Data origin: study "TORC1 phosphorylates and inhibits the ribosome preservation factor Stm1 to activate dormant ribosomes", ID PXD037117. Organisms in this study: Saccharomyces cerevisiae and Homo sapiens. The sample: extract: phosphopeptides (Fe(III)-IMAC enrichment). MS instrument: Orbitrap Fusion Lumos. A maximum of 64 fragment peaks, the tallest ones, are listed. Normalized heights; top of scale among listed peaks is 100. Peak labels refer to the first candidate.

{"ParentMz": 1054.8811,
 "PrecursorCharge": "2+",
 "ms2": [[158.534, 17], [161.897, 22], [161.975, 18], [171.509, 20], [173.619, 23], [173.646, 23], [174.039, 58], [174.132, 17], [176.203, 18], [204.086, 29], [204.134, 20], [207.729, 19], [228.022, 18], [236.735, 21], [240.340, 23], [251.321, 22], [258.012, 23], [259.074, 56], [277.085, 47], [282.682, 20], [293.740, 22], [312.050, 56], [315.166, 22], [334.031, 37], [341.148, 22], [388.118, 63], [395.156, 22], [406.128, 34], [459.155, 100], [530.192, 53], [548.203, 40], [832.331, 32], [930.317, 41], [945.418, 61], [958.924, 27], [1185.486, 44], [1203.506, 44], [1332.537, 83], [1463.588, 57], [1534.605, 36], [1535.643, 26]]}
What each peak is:
- 204.134: y2 +GK
- 930.317: y8
- 277.085: b2 +EM[+15.9949]
- 406.128: b3 +E
- 548.203: b5 +AA
- 315.166: y3-H2O
- 832.331: y8-H3PO4
- 945.418: y9-H3PO4
- 1203.506: y11-H3PO4
- 1332.537: y12-H3PO4
- 1463.588: y13-H3PO4
- 1534.605: y14-H3PO4
- 259.074: b2-H2O
- 388.118: b3-H2O
- 459.155: b4-H2O
- 530.192: b5-H2O
Candidates, best first:
* EM[+15.9949]EAAMEEEIS[+79.9663]GDEEEGK (0.99)
Formula: C79H126N19O42PS2
Share of listed intensity explained: 55%
Measured neutral mass: 2107.748 Da
Order taken from the database: E1-M2, M6-I10, S11-E16, G17-K18